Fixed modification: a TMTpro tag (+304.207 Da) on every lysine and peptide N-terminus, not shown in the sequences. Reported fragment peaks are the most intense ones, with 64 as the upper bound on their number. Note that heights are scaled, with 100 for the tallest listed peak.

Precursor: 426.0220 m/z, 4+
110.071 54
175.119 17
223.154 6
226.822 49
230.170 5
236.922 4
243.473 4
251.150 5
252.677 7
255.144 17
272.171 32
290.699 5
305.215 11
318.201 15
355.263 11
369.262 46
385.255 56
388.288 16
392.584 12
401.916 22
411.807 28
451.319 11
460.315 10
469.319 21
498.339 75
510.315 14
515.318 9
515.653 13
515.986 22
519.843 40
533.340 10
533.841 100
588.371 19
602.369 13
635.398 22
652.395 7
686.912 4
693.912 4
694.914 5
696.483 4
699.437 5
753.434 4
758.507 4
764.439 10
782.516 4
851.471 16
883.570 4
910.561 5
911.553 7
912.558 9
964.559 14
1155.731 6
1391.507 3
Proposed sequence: KISEHLLPR
Confidence: 0.99
PTMs: only the fixed ones | Chemical formula: C65[13C]14H135N17[15N]4O19 | Cleavages seen: 8 of 8 | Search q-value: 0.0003 | Observed mass: 1700.059 Da
Fragment ions: 175.119 = y1 | 272.171 = y2 | 385.255 = y3 | 498.339 = y4 | 635.398 = y5 | 318.201 = y5++ | 764.439 = y6 | 851.471 = y7 | 964.559 = y8 | 369.262 = b1++ | 469.319 = b3++ | 533.841 = b4++ | 602.369 = b5++ | 401.916 = b5+++ | 255.144 = y2-NH3 | 460.315 = b3-H2O++ | 223.154 = int. HL-CO | 251.150 = int. HL | 110.071 = immonium H | 305.215 = whole tag

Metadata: Digested with trypsin. Mass spectrometer used: Orbitrap Fusion Lumos.